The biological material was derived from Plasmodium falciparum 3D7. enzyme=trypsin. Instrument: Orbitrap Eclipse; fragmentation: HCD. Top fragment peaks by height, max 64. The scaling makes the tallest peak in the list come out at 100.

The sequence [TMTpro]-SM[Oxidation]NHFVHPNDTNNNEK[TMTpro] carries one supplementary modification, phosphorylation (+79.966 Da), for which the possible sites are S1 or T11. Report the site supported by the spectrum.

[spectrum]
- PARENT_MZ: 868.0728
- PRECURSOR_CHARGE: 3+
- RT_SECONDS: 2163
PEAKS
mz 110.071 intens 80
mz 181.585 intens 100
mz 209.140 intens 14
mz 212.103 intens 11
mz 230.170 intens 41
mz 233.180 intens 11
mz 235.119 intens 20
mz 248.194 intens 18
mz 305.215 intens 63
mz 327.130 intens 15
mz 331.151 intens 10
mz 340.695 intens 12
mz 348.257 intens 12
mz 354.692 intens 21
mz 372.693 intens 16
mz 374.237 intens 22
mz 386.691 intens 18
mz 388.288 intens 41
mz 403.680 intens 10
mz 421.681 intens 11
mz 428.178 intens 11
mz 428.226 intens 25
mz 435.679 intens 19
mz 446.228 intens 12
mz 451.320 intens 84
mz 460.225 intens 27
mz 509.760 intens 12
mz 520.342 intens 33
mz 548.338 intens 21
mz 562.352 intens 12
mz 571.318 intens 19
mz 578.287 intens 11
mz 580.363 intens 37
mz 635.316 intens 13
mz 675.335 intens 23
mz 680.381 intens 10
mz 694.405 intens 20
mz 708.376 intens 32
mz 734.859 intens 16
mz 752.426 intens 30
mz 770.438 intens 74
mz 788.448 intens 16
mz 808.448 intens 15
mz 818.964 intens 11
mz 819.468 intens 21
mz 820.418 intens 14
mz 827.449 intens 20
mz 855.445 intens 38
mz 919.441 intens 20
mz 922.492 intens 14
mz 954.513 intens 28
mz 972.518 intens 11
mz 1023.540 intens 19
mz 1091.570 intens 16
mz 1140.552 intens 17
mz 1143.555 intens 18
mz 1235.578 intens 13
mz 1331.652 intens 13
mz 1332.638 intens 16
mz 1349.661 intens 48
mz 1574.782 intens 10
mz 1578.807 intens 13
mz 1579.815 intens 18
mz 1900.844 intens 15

y9++ at 675.335, y6 at 1023.540 and y9 at 1349.661: consistent with S1, not with T11. The peptide is [TMTpro]-S[Phospho]M[Oxidation]NHFVHPNDTNNNEK[TMTpro], with the modification on S1.

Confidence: 99%
Peak identities: 451.320 -> y1, 110.071 -> immonium H, 305.215 -> whole tag, 1349.661 -> y9, 580.363 -> y2, 460.225 -> b5-H3PO4++, 675.335 -> y9++, 919.441 -> b5-H3PO4, 694.405 -> y3, 1023.540 -> y6, 435.679 -> b4++, 386.691 -> b4-H3PO4++, 1332.638 -> y9-NH3, 734.859 -> y10-H2O++, 327.130 -> int PND, 808.448 -> y4, 922.492 -> y5, 635.316 -> b3-H3PO4, 1331.652 -> y9-H2O, 1235.578 -> y8-NH3, 562.352 -> y2-H2O, 509.760 -> b6-H3PO4++, 428.178 -> int PNDT, 578.287 -> b7-H3PO4++